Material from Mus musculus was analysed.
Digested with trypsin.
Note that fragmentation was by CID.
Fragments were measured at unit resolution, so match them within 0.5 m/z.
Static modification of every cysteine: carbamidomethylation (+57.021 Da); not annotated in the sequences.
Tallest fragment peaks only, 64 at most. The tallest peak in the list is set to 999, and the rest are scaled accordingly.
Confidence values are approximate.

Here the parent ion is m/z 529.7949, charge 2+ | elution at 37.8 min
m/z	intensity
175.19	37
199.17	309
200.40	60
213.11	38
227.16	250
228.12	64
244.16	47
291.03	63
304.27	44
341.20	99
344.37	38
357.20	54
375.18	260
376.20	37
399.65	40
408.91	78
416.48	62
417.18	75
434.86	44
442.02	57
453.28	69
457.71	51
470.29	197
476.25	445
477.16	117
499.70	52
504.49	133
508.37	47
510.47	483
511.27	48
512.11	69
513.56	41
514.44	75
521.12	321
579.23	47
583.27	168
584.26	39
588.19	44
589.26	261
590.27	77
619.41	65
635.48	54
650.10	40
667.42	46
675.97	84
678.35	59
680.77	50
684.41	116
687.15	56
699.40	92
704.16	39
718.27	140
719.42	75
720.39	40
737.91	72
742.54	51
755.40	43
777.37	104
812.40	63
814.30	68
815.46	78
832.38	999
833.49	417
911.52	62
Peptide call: LINELTAQ(deam)R
Estimated probability: 0.99
Mods: deamidation on Q8 | Formula: C45H79N13O16 | Calculated monoisotopic mass: 1057.5768 Da | Mass error: -1.4 ppm | Matched intensity: 64% | Neutral mass: 1057.575 Da | Order taken from the database: none
Marked peaks:
175.19	37	y1
199.17	309	a2
200.40	60	unknown
213.11	38	unknown
227.16	250	b2
228.12	64	unknown
244.16	47	unknown
291.03	63	unknown
304.27	44	y2
341.20	99	b3
344.37	38	unknown
357.20	54	y3-18
375.18	260	y3
376.20	37	y3 13C
399.65	40	unknown
408.91	78	unknown
416.48	62	unknown
417.18	75	unknown
434.86	44	unknown
442.02	57	unknown
453.28	69	b4-17
457.71	51	unknown
470.29	197	b4
476.25	445	y4
477.16	117	y4 13C
499.70	52	unknown
504.49	133	unknown
508.37	47	unknown
510.47	483	unknown
511.27	48	unknown
512.11	69	unknown
513.56	41	unknown
514.44	75	unknown
521.12	321	p-18(2+)
579.23	47	unknown
583.27	168	b5
584.26	39	b5 13C
588.19	44	unknown
589.26	261	y5
590.27	77	y5 13C
619.41	65	unknown
635.48	54	unknown
650.10	40	unknown
667.42	46	b6-17
675.97	84	unknown
678.35	59	unknown
680.77	50	unknown
684.41	116	b6
687.15	56	unknown
699.40	92	unknown
704.16	39	unknown
718.27	140	y6
719.42	75	y6 13C
720.39	40	unknown
737.91	72	unknown
742.54	51	unknown
755.40	43	b7
777.37	104	unknown
812.40	63	unknown
814.30	68	y7-18
815.46	78	y7-17
832.38	999	y7
833.49	417	y7 13C
911.52	62	unknown